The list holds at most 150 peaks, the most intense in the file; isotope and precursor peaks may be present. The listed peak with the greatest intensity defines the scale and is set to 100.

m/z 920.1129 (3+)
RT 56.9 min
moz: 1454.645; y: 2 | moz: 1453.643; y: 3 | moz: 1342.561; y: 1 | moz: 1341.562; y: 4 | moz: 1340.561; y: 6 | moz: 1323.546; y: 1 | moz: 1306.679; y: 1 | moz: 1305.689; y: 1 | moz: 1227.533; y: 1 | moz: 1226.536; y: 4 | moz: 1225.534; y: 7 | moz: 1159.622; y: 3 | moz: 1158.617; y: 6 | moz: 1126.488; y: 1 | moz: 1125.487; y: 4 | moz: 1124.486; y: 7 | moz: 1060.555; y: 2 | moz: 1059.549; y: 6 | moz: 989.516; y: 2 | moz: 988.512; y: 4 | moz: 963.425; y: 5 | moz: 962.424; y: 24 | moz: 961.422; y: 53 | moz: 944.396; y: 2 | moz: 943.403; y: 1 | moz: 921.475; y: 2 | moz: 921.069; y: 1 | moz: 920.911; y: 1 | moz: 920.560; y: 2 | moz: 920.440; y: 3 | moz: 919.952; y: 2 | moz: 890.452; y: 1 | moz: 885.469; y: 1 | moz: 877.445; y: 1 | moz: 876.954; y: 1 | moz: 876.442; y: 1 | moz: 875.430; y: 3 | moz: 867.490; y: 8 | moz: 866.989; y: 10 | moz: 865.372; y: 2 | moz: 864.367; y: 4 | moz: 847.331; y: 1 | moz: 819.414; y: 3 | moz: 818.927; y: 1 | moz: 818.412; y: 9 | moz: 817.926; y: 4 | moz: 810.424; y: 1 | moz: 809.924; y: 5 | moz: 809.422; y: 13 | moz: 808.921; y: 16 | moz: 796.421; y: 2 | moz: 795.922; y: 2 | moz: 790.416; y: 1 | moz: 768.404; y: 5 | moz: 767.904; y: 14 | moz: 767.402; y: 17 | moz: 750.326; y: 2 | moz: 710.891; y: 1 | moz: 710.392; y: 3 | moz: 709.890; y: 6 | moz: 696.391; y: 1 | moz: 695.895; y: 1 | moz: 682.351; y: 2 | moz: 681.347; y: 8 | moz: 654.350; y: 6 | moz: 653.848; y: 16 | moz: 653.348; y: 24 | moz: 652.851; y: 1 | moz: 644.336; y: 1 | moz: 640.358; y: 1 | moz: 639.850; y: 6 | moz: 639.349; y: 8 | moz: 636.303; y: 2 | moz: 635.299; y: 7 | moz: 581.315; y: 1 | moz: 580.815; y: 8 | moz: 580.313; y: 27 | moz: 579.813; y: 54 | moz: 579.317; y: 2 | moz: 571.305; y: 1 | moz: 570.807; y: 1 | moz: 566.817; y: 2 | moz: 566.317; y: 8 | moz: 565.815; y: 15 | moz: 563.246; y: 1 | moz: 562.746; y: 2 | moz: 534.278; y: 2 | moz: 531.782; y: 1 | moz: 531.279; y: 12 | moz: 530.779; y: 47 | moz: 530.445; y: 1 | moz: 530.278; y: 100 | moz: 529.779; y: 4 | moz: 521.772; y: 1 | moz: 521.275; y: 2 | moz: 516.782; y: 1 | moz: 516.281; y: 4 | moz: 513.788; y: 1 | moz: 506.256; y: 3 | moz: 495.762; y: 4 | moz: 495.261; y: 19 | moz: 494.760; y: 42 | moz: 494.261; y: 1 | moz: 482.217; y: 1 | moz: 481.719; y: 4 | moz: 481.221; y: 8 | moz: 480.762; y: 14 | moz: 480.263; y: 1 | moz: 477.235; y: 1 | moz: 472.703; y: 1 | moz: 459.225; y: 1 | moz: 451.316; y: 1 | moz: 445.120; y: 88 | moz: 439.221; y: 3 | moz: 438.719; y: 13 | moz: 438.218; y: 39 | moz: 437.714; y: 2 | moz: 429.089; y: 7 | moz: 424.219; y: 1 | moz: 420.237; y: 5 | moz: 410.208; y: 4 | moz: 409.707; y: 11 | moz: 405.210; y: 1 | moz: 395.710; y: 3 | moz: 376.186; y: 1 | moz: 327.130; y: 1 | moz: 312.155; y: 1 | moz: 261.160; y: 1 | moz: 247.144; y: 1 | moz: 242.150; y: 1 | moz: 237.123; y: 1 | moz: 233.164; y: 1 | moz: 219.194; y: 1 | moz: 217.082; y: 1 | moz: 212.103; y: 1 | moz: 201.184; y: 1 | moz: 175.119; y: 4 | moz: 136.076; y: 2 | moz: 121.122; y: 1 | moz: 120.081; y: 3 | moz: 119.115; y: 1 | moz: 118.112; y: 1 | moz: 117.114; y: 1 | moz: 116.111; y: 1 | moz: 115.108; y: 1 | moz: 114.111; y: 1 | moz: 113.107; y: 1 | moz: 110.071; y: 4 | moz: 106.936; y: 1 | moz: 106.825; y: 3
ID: [+304.2054]-DNFHGLAVFLDTYPNDETTER
Confidence in the match: 99%
Precursor error: -0.7 ppm
Intensity explained: 76%
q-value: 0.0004
Precursor neutral mass: 2757.317 Da
Order taken from the database: T19-E20
Peak assignments: 530.278 (b7^2), 579.813 (b8^2), 961.422 (y8), 530.779 (b7^2 iso1), 494.760 (b6^2), 438.218 (b5^2), 580.313 (b8^2 iso1), 653.348 (b9^2), 962.424 (y8 iso1), 495.261 (b6^2 iso1), 767.402 (b11^2), 808.921 (b12-18^2), 653.848 (b9^2 iso1), 767.904 (b11^2 iso1), 809.422 (b12-18^2 iso1), 438.719 (b5^2 iso1), 531.279 (b7^2 iso2), 409.707 (b4^2), 818.412 (b4), 681.347 (b3), 580.815 (b8^2 iso2), 1124.486 (y9), 635.299 (y5), 1225.534 (y10), 1340.561 (y11), 709.890 (b10^2), 1158.617 (b8), 654.350 (b9^2 iso2), 1059.549 (b7), 963.425 (y8 iso2), 420.237 (b1), 809.924 (b12-18^2 iso2), 768.404 (b11^2 iso2), 988.512 (b6), 1125.487 (y9 iso1), 1226.536 (y10 iso1), 864.367 (y7), 1341.562 (y11 iso1), 410.208 (b4^2 iso1), 495.762 (b6^2 iso2), 175.119 (y1), 110.071 (immonium H), 817.926 (b12^2), 710.392 (b10^2 iso1), 506.256 (y4), 1159.622 (b8 iso1), 439.221 (b5^2 iso2), 819.414 (b4 iso1), 875.430 (b5), 1453.643 (y12), 750.326 (y6), 1060.555 (b7 iso1), 682.351 (b3 iso1), 636.303 (y5 iso1), 534.278 (b2), 136.076 (immonium Y), 944.396 (y8-17), 989.516 (b6 iso1), 562.746 (y9^2), 521.275 (b7-18^2), 865.372 (y7 iso1), 1454.645 (y12 iso1), 233.164 (FL-28 internal), 376.186 (FLD internal), 521.772 (b7-18^2 iso1), 790.416 (a4), 876.442 (b5 iso1), 242.150 (GLA internal), 570.807 (b8-18^2), 1305.689 (b9), 261.160 (FL internal), 571.305 (b8-18^2 iso1), 117.114 (tag reporter), 121.122 (tag reporter), 118.112 (tag reporter), 1342.561 (y11 iso2), 710.891 (b10^2 iso2), 115.108 (tag reporter), 119.115 (tag reporter), 477.235 (FLDT internal), 531.782 (b7^2 iso3), 1126.488 (y9 iso2), 114.111 (tag reporter), 116.111 (tag reporter), 327.130 (PND internal), 1227.533 (y10 iso2), 581.315 (b8^2 iso3), 563.246 (y9^2 iso1), 890.452 (b13-18^2), 405.210 (y3), 472.703 (y8-17^2), 217.082 (DT internal), 113.107 (tag reporter), 212.103 (PN internal), 810.424 (b12-18^2 iso3), 877.445 (b5 iso2), 1323.546 (y11-17), 1306.679 (b9 iso1), 247.144 (VF internal), 644.336 (b9-18^2), 943.403 (y8-18)

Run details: In terms of species, the sample is from Rattus rattus. Conditions of this sample: material: INS-1E insulinoma cells; strain: INS-1E. The enzyme used for digestion was trypsin. MS instrument: LTQ Orbitrap Velos | fragmentation: HCD.